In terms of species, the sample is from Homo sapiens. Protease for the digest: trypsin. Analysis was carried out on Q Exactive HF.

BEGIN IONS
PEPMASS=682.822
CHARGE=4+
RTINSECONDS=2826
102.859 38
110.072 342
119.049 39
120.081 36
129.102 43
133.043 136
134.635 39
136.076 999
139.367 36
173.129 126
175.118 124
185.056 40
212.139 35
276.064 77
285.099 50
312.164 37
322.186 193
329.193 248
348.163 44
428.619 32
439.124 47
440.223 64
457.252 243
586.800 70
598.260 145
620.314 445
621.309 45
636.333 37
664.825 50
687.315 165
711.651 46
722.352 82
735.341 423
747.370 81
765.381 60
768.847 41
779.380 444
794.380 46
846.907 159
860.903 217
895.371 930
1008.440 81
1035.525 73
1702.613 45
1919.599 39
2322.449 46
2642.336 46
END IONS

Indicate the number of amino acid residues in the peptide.
Number of residues: 24.

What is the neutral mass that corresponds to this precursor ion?
Subtract 1.00728 from the m/z and multiply the result by 4: 2727.259 Da.

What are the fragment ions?
imm H = 110.07, imm C(cam) = 133.04, imm Y = 136.08, y1 = 175.12, int C[+57.0215]D = 276.06, int HM[+15.9949] = 285.10, y3-17 = 312.16, b3 = 322.19, y3 = 329.19, b6(2+) = 348.16, int C[+57.0215]DY = 439.12, y4-17 = 440.22, y4 = 457.25, b11(2+) = 586.80, b5 = 598.26, y5 = 620.31, b12(2+) = 636.33, b14(2+) = 722.35, y6 = 735.34, b15(2+) = 779.38, b7 = 794.38, b16(2+) = 860.90, y7 = 895.37, y8 = 1008.44, b10 = 1035.53

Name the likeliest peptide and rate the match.
LAHM[+15.9949]EPVVAAHVGDNYLC[+57.0215]DYQGPR
Estimated confidence: 0.99
Also possible: n/a